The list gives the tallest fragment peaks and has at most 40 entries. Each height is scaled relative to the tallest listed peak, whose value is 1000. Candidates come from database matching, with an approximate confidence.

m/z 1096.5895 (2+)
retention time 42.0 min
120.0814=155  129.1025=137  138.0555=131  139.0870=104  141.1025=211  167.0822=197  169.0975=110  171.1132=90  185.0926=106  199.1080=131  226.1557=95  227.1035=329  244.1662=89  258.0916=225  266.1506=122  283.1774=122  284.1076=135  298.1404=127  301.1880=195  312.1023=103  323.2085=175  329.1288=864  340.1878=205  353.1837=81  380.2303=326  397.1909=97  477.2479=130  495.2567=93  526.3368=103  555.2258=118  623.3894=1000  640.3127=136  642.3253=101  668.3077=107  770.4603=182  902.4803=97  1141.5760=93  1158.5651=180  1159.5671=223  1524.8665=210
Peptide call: C[Carbamidomethyl]PAPELPGGPSVFIFPPK[Carbamidomethyl]PK (doubtful)
Measured neutral mass: 2191.164 Da
Annotation: 120.0814 (imm F), 129.1025 (y(1)-H2O), 141.1025 (int(PA-CO)), 167.0822 (int(PS-H2O)), 169.0975 (int(PA)), 185.0926 (int(PS)), 199.1080 (int(PE-CO)), 226.1557 (y(2)-H2O), 227.1035 (int(PE)), 244.1662 (y(2)), 258.0916 (b(2)), 266.1506 (int(PAP)), 283.1774 (int(PK[Carbamidomethyl])), 298.1404 (int(APE)), 329.1288 (b(3)), 340.1878 (int(PEL)), 380.2303 (int(PPK[Carbamidomethyl])), 495.2567 (int(PGGPSV)), 526.3368 (y(4)), 555.2258 (b(5)), 623.3894 (y(5)), 640.3127 (a(6)), 668.3077 (b(6)), 770.4603 (y(6)), 1524.8665 (y(14))

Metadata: Sample from Equus caballus. Recorded for this sample: material: synovial fluid; extract: native (no depletion). The proteins had been digested by trypsin. The mass spectrometer used for acquisition was Q Exactive.